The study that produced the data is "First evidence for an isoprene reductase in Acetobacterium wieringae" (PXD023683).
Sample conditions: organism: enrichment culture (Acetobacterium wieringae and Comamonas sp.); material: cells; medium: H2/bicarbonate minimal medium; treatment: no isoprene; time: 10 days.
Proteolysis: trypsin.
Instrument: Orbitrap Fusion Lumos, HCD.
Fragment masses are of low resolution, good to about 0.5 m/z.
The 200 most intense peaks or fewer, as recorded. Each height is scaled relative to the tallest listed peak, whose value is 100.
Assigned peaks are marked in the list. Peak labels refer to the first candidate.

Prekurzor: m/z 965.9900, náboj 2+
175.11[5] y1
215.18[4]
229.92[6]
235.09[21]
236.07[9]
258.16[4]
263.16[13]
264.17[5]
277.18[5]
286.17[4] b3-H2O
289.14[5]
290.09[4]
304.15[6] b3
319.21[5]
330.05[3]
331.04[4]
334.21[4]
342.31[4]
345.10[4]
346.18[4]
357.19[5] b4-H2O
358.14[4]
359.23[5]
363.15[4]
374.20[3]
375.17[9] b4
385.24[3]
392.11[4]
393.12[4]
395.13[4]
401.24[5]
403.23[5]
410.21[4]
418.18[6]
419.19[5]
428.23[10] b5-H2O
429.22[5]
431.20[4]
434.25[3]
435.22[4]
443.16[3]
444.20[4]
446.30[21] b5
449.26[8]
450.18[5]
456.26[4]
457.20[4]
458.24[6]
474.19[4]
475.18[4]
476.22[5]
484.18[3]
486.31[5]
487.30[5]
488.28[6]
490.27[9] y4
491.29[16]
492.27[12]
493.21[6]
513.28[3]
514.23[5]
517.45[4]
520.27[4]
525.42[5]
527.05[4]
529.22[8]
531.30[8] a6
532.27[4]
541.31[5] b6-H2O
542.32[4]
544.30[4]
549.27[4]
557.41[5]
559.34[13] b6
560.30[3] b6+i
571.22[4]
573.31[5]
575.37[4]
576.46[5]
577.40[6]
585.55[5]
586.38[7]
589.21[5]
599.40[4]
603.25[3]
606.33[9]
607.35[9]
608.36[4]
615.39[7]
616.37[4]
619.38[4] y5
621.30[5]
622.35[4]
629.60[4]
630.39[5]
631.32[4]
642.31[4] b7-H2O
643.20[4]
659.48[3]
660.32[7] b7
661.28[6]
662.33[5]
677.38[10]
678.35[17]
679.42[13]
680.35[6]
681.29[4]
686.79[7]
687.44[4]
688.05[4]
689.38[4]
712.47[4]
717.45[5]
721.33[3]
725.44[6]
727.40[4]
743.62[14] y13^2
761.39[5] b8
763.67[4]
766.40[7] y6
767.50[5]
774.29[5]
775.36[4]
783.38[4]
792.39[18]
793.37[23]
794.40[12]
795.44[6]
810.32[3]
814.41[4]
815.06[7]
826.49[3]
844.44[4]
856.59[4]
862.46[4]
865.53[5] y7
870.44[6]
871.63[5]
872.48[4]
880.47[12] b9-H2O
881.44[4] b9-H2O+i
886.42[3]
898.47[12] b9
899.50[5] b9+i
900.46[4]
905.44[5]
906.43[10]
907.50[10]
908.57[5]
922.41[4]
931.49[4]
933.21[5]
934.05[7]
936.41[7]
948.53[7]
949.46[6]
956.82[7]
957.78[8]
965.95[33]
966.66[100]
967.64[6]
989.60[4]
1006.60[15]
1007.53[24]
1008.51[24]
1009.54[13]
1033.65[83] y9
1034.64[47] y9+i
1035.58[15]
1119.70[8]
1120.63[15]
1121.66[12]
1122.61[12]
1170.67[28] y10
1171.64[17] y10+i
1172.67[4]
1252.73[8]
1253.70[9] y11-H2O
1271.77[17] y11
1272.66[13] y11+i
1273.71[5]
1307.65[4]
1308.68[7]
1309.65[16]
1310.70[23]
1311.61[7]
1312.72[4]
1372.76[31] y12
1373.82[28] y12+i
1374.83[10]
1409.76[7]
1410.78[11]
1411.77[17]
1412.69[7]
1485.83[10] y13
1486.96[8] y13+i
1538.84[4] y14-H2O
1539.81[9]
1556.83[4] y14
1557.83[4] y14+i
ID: TSDAAITTHPAVFEAMIR
Posterior probability: 0.99
Error: +1.9 ppm | Intensity explained: 29% | Measured neutral mass: 1929.965 Da